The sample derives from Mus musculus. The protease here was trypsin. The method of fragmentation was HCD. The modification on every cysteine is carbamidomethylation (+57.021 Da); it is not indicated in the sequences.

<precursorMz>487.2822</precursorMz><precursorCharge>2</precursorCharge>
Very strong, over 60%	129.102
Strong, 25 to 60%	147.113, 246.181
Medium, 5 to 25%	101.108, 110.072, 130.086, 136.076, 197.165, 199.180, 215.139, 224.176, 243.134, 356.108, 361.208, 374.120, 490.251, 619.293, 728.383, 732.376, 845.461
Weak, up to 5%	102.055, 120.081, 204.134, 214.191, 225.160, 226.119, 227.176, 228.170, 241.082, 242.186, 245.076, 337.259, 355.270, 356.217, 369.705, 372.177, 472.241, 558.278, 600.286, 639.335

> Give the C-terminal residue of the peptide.
Lysine (K).

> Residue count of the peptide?
8 amino acid residues.

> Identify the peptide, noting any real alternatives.
* KLLEEDVK, 99%

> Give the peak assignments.
101.11 -> a1, 102.06 -> Imm-E, 129.10 -> y1-H2O, 130.09 -> y1-NH3, 147.11 -> y1, 199.18 -> internal LL-CO, 214.19 -> a2, 215.14 -> internal LE-CO, 224.18 -> b2-H2O, 225.16 -> b2-NH3, 227.18 -> internal LL, 228.17 -> y2-H2O, 242.19 -> b2, 243.13 -> internal LE, 245.08 -> internal ED, 246.18 -> y2, 337.26 -> b3-H2O, 355.27 -> b3, 356.11 -> internal EED-H2O, 356.22 -> internal LLE, 361.21 -> y3, 372.18 -> internal LEE, 374.12 -> internal EED, 472.24 -> y4-H2O, 490.25 -> y4, 619.29 -> y5, 728.38 -> b6, 732.38 -> y6, 845.46 -> y7

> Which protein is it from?
Nucleoprotein TPR (Tpr, F6ZDS4), residues 1400 to 1407.

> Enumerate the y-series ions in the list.
y1, y2, y3, y4, y5, y6 and y7.

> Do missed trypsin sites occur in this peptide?
1 left uncut: after K1.

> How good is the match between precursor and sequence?
theoretical_mz=487.2819; error=+0.7 ppm.